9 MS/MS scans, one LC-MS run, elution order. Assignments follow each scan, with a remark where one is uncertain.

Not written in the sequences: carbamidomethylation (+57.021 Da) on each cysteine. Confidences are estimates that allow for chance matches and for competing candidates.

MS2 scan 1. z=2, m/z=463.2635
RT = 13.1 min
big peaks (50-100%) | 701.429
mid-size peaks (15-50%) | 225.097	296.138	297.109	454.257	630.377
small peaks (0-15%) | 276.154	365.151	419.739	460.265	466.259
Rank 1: SHAAVAITR 0.90
Modified residues: none | Matched intensity: 64% | Bonds covered: 2 of 8 | Protein match: ABC-type organic anion transporter ABCA8B (Abca8b, Q8K440)
Ion assignments: 701.429 = y(7) | 225.097 = b(2) | 454.257 = precursor-H2O²⁺ | 296.138 = b(3)

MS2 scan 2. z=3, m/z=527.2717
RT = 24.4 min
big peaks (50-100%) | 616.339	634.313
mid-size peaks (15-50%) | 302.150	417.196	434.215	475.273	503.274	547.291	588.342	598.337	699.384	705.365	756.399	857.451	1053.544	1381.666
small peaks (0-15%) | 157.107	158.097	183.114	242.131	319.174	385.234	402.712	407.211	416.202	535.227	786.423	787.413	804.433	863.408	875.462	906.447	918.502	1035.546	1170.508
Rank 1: SRTASLTSAASIDGSR 0.90
Modified residues: none | Matched intensity: 52% | Bonds covered: 7 of 15 | Protein match: Protein NDRG2 (Ndrg2, Q9QYG0)
Ion assignments: 634.313 = y(6) | 616.339 = b(6) | 705.365 = y(7) | 857.451 = b(9)-H2O | 302.150 = y(3)-NH3 | 547.291 = y(5) | 598.337 = b(6)-H2O | 699.384 = b(7)-H2O | 319.174 = y(3) | 804.433 = b(8) | 402.712 = b(8)²⁺ | 786.423 = b(8)-H2O | 863.408 = y(9) | 875.462 = b(9)

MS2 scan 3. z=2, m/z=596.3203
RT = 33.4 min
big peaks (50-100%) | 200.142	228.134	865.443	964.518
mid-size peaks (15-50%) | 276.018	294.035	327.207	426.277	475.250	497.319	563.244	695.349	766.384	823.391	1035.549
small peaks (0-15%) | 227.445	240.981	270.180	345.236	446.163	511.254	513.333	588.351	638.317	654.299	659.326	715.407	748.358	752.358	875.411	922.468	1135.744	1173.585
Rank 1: NIVLFQAACR 0.90
Modified residues: only the fixed ones | Matched intensity: 47% | Bonds covered: 4 of 9 | Protein match: Myosin XVIIIb (Myo18b, E9PV66)
Ion assignments: 964.518 = y(8) | 865.443 = y(7) | 228.134 = b(2) | 200.142 = a(2) | 327.207 = b(3) | 752.358 = y(6) | 715.407 = b(6)

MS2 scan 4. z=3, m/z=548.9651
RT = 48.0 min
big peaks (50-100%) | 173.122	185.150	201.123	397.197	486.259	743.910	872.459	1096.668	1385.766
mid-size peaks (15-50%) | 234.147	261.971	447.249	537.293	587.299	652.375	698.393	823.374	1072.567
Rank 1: GTTVITSLSSVLHDSK 0.90
Modified residues: none | Matched intensity: 51% | Bonds covered: 7 of 15 | Protein match: Cytochrome P450 2C29 (Cyp2c29, Q64458)
Ion assignments: 743.910 = y(14)²⁺ | 201.123 = TV internal | 1385.766 = y(13) | 872.459 = y(8) | 234.147 = y(2) | 587.299 = y(11)²⁺ | 698.393 = y(6) | 1072.567 = y(10)

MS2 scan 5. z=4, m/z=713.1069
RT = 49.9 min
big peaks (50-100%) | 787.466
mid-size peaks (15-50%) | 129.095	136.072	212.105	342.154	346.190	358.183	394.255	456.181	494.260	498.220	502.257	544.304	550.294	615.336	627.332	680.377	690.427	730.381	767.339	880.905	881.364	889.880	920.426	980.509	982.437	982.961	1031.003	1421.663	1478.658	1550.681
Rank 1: SPHQNRLDEETNELDANVPPVSFLK 0.60
Ion assignments: 787.466 = y(7) | 1550.681 = b(13) | 1421.663 = b(12) | 690.427 = y(6) | 767.339 = b(13)-NH3²⁺ | 982.437 = b(17)²⁺ | 880.905 = b(15)-H2O²⁺

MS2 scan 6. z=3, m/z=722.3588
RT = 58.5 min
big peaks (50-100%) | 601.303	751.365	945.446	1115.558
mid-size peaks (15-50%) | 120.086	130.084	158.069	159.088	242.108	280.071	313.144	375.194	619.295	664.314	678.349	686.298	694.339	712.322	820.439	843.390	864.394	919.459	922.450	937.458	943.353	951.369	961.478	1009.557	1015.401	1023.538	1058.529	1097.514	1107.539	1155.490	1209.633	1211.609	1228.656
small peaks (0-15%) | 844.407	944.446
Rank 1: HMGPLNTWIGLTDQNGPWK 0.90
Modified residues: none | Matched intensity: 45% | Bonds covered: 7 of 18 | Protein match: Asialoglycoprotein receptor 1 (Asgr1, P34927)
Ion assignments: 1115.558 = y(10) | 751.365 = b(7) | 601.303 = y(5) | 945.446 = y(8) | 1058.529 = y(9) | 130.084 = y(1)-NH3 | 1228.656 = y(11) | 937.458 = b(8) | 1107.539 = b(10) | 1211.609 = y(11)-NH3 | 844.407 = y(7)

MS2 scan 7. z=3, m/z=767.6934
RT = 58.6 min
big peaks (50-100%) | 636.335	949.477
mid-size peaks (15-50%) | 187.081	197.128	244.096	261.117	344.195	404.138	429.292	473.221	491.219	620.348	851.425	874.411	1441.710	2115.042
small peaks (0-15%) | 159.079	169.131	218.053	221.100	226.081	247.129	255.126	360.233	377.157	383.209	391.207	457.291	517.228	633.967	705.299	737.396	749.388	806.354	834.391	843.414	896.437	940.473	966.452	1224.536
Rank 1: DAGCPVFLYEFQHTPSSFAK 0.90
Modified residues: only the fixed ones | Matched intensity: 49% | Bonds covered: 7 of 19
Ion assignments: 949.477 = y(16)²⁺ | 636.335 = y(6) | 851.425 = y(14)²⁺ | 2115.042 = y(18) | 1441.710 = y(12) | 620.348 = PVFLY internal | 244.096 = b(3) | 737.396 = y(7) | 159.079 = a(2) | 226.081 = b(3)-H2O | 360.233 = VFL internal | 940.473 = y(16)-H2O²⁺

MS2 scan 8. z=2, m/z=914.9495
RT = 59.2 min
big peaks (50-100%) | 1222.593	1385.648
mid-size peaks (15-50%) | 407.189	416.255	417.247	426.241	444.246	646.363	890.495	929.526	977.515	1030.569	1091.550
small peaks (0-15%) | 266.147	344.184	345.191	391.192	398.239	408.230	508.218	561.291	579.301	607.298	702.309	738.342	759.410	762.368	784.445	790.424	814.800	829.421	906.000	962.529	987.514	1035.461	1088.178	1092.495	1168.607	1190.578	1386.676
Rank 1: SLSGVYMNSMLTQIER 0.90
Modified residues: none | Matched intensity: 55% | Bonds covered: 6 of 15 | Protein match: Solute carrier organic anion transporter family member 1A1 (Slco1a1, Q9QXZ6)
Ion assignments: 1385.648 = y(11) | 1222.593 = y(10) | 1091.550 = y(9) | 426.241 = b(5)-H2O | 646.363 = y(5) | 977.515 = y(8) | 444.246 = b(5) | 417.247 = y(3) | 762.368 = y(13)-H2O²⁺ | 607.298 = b(6) | 738.342 = b(7)

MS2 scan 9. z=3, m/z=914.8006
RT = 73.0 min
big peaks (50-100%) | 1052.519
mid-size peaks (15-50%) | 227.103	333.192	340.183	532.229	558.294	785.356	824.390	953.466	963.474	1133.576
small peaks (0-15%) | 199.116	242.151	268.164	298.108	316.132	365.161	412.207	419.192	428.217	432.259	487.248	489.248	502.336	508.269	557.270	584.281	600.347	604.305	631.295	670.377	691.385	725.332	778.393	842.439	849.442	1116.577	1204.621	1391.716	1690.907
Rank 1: EGELQLDPAVPELFAAVNASCVVWK 0.90
Modified residues: only the fixed ones | Matched intensity: 57% | Bonds covered: 11 of 24 | Protein match: Protein 4.2 (Epb42, P49222)
Ion assignments: 1052.519 = b(10) | 963.474 = y(8) | 227.103 = PE internal | 333.192 = y(2) | 785.356 = b(7) | 1133.576 = y(10) | 953.466 = b(9) | 558.294 = y(10)-H2O²⁺ | 849.442 = y(7) | 242.151 = LQ internal | 1204.621 = y(11) | 778.393 = y(6) | 1391.716 = b(13) | 268.164 = PAV internal | 298.108 = b(3)-H2O | 428.217 = GELQ internal | 432.259 = y(3)

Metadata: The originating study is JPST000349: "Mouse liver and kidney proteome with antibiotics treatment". The sample comes from Mus musculus. Experimental condition: material: liver. For digestion, trypsin was used. MS/MS acquired on TripleTOF 5600.